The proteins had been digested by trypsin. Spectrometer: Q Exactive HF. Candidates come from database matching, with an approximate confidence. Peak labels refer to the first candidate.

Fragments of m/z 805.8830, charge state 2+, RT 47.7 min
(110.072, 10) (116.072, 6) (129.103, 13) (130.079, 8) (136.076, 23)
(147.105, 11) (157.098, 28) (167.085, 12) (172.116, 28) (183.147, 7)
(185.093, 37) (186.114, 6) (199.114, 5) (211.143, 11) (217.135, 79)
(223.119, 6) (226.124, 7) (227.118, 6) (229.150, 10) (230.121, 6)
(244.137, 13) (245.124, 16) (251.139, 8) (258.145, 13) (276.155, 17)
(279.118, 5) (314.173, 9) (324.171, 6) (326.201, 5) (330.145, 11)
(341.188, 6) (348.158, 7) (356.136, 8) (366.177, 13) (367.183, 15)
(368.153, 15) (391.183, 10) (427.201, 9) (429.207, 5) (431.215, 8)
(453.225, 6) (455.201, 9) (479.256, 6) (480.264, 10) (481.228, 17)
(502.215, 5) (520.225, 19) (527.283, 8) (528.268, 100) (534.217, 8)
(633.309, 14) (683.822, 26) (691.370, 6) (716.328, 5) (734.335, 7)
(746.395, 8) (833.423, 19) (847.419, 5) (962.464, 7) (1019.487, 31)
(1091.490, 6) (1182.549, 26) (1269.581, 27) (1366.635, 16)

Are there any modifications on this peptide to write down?
No.

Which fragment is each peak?
276.155 y_2 +EK | 391.183 y_3 +D | 520.225 y_4 +E | 633.309 y_5 +I | 746.395 y_6 +L | 833.423 y_7 +S | 962.464 y_8 +E | 1019.487 y_9 +G | 1182.549 y_10 +Y | 1269.581 y_11 +S | 1366.635 y_12 +P | 683.822 y_12++ | 129.103 y_1-H2O | 258.145 y_2-H2O | 502.215 y_4-H2O | 227.118 b_2-H2O | 324.171 b_3-H2O | 217.135 a_2 | 534.217 internal PSYGE | 136.076 Imm-Y

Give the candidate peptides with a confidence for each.
MIPSYGESLIEDEK (almost certain, 99%)

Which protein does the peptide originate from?
Probable malate:quinone oxidoreductase 2 (mqo2, P65424, Staphylococcus aureus), residues 465 to 478.